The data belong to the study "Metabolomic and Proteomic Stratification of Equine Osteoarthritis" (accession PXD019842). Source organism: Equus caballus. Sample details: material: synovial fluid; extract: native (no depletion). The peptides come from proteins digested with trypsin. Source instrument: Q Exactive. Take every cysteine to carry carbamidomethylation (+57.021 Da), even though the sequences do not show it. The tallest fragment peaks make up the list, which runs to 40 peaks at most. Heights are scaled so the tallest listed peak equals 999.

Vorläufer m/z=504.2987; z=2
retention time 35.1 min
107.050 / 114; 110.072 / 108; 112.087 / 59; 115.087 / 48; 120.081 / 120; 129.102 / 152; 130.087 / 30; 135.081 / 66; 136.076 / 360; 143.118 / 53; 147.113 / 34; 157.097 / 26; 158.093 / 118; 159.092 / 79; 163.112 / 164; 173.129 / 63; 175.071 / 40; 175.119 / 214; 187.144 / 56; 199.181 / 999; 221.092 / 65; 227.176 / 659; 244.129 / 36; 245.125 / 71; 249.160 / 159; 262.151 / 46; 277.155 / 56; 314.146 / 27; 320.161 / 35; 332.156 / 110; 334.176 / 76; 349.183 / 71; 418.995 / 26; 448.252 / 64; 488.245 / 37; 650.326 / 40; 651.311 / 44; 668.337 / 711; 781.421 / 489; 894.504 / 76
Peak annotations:
mz,ion
175.119,y1
262.151,y2
349.183,y3
448.252,y4
668.337,y6
781.421,y7
894.504,y8
227.176,b2
158.093,y1-17
245.125,y2-17
332.156,y3-17
488.245,y5-17
650.326,y6-18
651.311,y6-17
199.181,a2
129.102,internal GV-28
157.097,internal GV
175.071,internal SS
221.092,internal YG
244.129,internal GVS
249.160,internal IY-28
277.155,internal IY
320.161,internal YGV
334.176,internal IYG
112.087,Imm-R-17
136.076,Imm-Y
Peptide candidates: {"LLIYGVSSR": "confident, 99%"}
Modifications: none; Molecular formula: C46H78N12O13; Calculated mass: 1006.5811 Da; Precursor error: +1.7 ppm; Explained intensity: 83%; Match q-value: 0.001; Protein match: Ig-like domain-containing protein (F6YZK3); Location: 55-63; Observed mass: 1006.583 Da; Order taken from the database: Y4-G5